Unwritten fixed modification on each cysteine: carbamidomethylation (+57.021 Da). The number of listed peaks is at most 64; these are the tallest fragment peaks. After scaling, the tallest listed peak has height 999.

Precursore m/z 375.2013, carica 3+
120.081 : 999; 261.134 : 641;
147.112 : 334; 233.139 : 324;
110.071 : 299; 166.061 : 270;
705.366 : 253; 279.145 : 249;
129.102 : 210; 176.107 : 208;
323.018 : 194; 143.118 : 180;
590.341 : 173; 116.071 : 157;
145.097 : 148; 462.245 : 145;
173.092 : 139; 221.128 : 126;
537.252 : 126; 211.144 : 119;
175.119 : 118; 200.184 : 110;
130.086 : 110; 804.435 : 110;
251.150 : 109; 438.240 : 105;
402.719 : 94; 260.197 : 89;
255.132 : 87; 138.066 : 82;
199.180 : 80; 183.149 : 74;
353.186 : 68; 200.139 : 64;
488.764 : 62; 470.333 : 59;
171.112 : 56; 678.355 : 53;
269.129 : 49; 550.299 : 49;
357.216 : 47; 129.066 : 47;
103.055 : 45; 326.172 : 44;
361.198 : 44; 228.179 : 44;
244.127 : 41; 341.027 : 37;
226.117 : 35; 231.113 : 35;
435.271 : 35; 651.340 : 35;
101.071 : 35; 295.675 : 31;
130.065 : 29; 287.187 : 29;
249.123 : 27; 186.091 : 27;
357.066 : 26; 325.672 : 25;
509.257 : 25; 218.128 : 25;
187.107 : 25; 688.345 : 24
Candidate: FTAVDKTWR
Confidence in the match: secure
Elemental formula: C52H78N14O14
Precursor mass error: -0.1 ppm
Matched intensity: 31%
Source protein: Dynein axonemal heavy chain 7 (DNAH7, Q8WXX0)
Location: 1010-1018
Organism: Homo sapiens
Precursor neutral mass: 1122.582 Da
Residues whose order the peaks leave open: none
Explained peaks: y1 (175.119) | y2 (361.198) | y3 (462.245) | y4 (590.341) | y4^2+ (295.675) | y5 (705.366) | y5^2+ (353.186) | y6 (804.435) | y6^2+ (402.719) | y7^2+ (438.240) | y8^2+ (488.764) | b2 (249.123) | y5-17 (688.345) | b2-18 (231.113) | a2 (221.128) | immonium F (120.081)

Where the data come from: Taxonomy: Homo sapiens. Conditions of this sample: material: ejaculated spermatozoa. Proteins were proteolysed with trypsin. The experiment used HCD for fragmentation.